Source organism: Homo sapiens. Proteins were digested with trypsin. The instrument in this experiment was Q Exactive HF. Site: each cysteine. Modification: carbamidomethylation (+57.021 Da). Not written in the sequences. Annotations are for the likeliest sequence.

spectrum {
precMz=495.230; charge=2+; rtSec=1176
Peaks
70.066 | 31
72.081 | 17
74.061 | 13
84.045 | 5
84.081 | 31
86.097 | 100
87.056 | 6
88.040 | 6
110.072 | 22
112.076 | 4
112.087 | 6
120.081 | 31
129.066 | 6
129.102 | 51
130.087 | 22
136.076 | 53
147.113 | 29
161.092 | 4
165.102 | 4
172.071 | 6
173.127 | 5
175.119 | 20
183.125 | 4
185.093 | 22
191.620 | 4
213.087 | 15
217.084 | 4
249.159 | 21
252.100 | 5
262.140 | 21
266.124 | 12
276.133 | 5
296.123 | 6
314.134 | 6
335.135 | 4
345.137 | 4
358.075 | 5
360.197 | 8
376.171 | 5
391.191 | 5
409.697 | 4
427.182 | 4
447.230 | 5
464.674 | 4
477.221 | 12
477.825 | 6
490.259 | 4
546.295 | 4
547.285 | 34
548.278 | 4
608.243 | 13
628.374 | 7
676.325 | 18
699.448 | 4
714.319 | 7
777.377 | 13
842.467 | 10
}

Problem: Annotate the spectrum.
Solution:
- y1, 175.119
- y3, 391.191
- y4, 490.259
- y5, 547.285
- y6, 676.325
- y7, 777.377
- b2, 213.087
- b3, 314.134
- b3-H2O, 296.123
- a1, 88.040
- a2, 185.093
- P immonium, 70.066
- V immonium, 72.081
- T immonium, 74.061
- E-H2O immonium, 84.045
- R-NH3 immonium, 112.087

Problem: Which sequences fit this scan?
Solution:
- DPTEGVTDR, probability 99%